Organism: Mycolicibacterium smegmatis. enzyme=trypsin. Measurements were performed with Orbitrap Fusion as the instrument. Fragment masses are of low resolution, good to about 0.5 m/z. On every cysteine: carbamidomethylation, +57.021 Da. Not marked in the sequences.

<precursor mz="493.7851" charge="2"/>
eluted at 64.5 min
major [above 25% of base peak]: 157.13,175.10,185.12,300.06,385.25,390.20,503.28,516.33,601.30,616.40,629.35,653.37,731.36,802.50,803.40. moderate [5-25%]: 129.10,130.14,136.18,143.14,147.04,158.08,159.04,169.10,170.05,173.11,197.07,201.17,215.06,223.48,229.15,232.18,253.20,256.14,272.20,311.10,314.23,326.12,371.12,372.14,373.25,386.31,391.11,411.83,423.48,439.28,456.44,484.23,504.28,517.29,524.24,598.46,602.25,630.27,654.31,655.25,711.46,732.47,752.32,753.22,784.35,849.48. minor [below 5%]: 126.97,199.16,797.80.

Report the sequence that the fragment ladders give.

From precursor m/z 493.7851 and charge 2+, the neutral mass comes to 985.556 Da.

The y series is read from the C-terminus and starts from water plus a proton (19.018):
y1 175.10: +156.08 = R
y2 232.18: +57.08 = G
y4 390.20: +158.02 = possibly A + S, or G + T (order not shown)
y5 503.28: +113.08 = L/I
y6 616.40: +113.12 = L/I
y7 731.36: +114.96 = D
y8 802.50: +71.14 = A
What remains between the final y ion and the whole peptide (MH+)? 184.06 = possibly A + L/I, or P + S (order not shown)

In the b series, reading runs from the N-terminus and begins at a proton (1.007):
b2 185.12: +184.11 = possibly A + L/I, or P + S (order not shown)
b3 256.14: +71.02 = A
b4 371.12: +114.98 = D
b5 484.23: +113.11 = L/I

Putting the steps together: [gap 184.11]ADLL[gap 158.02]GR. This is not a full sequence. Leu and Ile weigh the same, so both are written L.

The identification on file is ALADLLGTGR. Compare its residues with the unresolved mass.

AL weighs 184.121, for the gap of 184.11.
GT weighs 158.069, for the gap of 158.02.
Whole peptide: calculated 985.556 Da, measured 985.556.

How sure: almost certain
What each peak is:
a2 157.13
y8 802.50
b2 185.12
y4 390.20
y5 503.28
y6 616.40
y7 731.36
y1 175.10
y8 13C 803.40
b4 371.12
y7 13C 732.47
b3 256.14
y5 13C 504.28
y2-NH3 215.06
y4 13C 391.11
b5 484.23
y2 232.18
y6-H2O 598.46